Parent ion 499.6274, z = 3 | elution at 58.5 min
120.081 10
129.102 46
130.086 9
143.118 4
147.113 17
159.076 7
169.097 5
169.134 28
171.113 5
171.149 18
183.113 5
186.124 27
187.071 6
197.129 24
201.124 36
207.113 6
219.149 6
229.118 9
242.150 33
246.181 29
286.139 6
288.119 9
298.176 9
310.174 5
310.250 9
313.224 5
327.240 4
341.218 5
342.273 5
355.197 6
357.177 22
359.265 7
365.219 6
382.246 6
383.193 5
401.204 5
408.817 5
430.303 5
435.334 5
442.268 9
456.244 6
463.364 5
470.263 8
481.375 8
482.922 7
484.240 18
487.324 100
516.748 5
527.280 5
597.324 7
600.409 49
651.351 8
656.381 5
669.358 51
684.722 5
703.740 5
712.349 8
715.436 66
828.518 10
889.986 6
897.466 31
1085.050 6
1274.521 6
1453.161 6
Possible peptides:
1. GKPVTGEIDIGALVK: confident, 99%
Precursor error: -0.4 ppm; Share of listed intensity explained: 80%; Backbone bonds with an ion: 11 of 14; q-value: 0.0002; From protein: AAA family ATPase (THSYN_11765, A0A2K8U7N7); Location: 642-656; Protein's organism: Candidatus Thiodictyon; Order taken from the database: G1-K2, P3-V4, G6-E7
Annotated peaks: 129.102 y1-H2O; 130.086 y1-NH3; 143.118 int. IG-CO; 147.113 y1; 159.076 int. TG; 169.097 b2-NH3; 169.134 int. PV-CO; 171.113 int. IG; 183.113 b4-NH3 2+; 186.124 b2; 187.071 int. GE; 197.129 int. PV; 201.124 int. VT; 229.118 int. ID; 242.150 b5 2+; 246.181 y2; 286.139 int. DIG; 288.119 int. TGE; 298.176 int. PVT; 341.218 int. GALV; 355.197 int. PVTG; 357.177 int. DIGA; 359.265 y3; 365.219 b4-NH3; 382.246 b4; 401.204 int. TGEI; 430.303 y4; 484.240 int. PVTGE; 487.324 y5; 597.324 int. PVTGEI; 600.409 y6; 651.351 b7-H2O; 656.381 y13 2+; 669.358 b7; 715.436 y7; 828.518 y8; 897.466 b9

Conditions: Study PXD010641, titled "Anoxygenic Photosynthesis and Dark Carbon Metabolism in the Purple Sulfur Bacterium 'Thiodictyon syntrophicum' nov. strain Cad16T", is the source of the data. This sample is of Candidatus Thiodictyon syntrophicum str. Cad16 origin. The sample: strain: Cad16T; genome: GCA_002813775.1; material: cells from in situ dialysis bag culture; medium: autotrophic Pfennig's medium II; setting: Lake Cadagno chemocline, in situ. The peptides result from digestion with trypsin. Recorded with HCD fragmentation (instrument: Q Exactive).